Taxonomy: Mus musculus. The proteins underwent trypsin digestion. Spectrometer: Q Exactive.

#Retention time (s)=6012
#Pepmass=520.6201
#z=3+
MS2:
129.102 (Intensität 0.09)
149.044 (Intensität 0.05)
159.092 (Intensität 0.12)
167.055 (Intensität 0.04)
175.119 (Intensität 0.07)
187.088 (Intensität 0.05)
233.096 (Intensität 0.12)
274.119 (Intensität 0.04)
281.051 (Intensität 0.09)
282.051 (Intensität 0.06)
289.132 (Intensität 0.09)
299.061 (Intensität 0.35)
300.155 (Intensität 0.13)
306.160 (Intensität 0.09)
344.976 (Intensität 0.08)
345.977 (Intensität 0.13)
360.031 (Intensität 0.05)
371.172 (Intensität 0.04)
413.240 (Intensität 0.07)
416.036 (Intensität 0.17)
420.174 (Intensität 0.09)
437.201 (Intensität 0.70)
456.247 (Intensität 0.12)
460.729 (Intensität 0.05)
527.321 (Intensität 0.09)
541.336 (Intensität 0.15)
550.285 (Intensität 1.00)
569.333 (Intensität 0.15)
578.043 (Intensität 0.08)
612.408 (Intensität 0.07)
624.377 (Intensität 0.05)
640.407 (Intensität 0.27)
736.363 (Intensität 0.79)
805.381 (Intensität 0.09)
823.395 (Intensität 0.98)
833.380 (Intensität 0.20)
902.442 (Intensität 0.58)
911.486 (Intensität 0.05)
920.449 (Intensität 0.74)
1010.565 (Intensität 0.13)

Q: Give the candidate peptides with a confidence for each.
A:
#1 VKLGELPSWIMMR (confidence 99%)

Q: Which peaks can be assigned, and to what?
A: imm W = 159.09, y(1) = 175.12, internal-SW = 274.12, y(2)-NH3 = 289.13, internal-LGE = 300.16, y(2) = 306.16, internal-PSW = 371.17, internal-LGEL = 413.24, y(3)-NH3 = 420.17, y(3) = 437.20, y(7)^2+ = 460.73, b(5) = 527.32, y(4) = 550.29, a(6) = 612.41, b(6) = 640.41, y(5) = 736.36, y(6)-H2O = 805.38, y(6) = 823.40, y(7)-H2O = 902.44, y(7) = 920.45, b(9) = 1010.57

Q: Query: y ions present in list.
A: y1, y2, y3, y4, y5, y6 and y7.

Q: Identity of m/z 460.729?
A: The peak at m/z 460.729 is assigned to y(7)^2+, which represents the last 7 residues (PSWIMMR), charge 2+.